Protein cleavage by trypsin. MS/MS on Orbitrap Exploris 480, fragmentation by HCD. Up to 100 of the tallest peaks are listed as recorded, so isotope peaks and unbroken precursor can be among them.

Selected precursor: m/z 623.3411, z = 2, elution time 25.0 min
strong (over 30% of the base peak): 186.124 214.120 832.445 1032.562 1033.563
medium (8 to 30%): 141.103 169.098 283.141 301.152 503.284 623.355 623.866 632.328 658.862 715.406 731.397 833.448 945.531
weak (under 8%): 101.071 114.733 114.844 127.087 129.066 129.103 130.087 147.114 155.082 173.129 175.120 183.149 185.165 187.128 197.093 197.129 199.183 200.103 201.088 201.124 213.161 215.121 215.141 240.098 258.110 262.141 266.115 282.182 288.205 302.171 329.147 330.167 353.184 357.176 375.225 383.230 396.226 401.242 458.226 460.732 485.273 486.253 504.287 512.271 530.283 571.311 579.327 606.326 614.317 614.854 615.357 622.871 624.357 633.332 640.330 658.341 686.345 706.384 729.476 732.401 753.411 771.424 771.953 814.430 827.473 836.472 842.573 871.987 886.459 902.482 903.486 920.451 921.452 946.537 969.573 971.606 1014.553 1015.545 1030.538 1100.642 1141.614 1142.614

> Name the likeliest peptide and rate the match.
NVSITVEQLDK - 0.99

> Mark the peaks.
101.071 imm. Q
129.103 y1-H2O
130.087 y1-NH3
147.114 y1
173.129 int SI-CO
186.124 a2
187.128 a2+i
197.093 b2-NH3
197.129 int IT-H2O
201.124 int SI
214.120 b2
215.121 b2+i
215.141 int IT
240.098 int EQ-H2O
258.110 int EQ
262.141 y2
283.141 b3-H2O
301.152 b3
302.171 int SIT
330.167 int TVE
357.176 int VEQ
375.225 y3
396.226 b4-H2O
401.242 int VSIT
458.226 int TVEQ
485.273 y4-H2O
503.284 y4
504.287 y4+i
614.317 y5-H2O
632.328 y5
633.332 y5+i
731.397 y6
732.401 y6+i
814.430 y7-H2O
832.445 y7
833.448 y7+i
945.531 y8
946.537 y8+i
1014.553 y9-H2O
1032.562 y9
1033.563 y9+i

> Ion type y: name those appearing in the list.
y1, y2, y3, y4, y5, y6, y7, y8 and y9.

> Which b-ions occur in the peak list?
b2 and b3.

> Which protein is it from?
Glutamine synthetase (SAMN02745219_02635, A0A1M6JKN4, Desulfofundulus thermosubterraneus), residues 34 to 44 (other genes whose proteins hold it: 1).

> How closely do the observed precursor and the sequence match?
The calculated m/z is 623.3379, so the error is +5.1 ppm.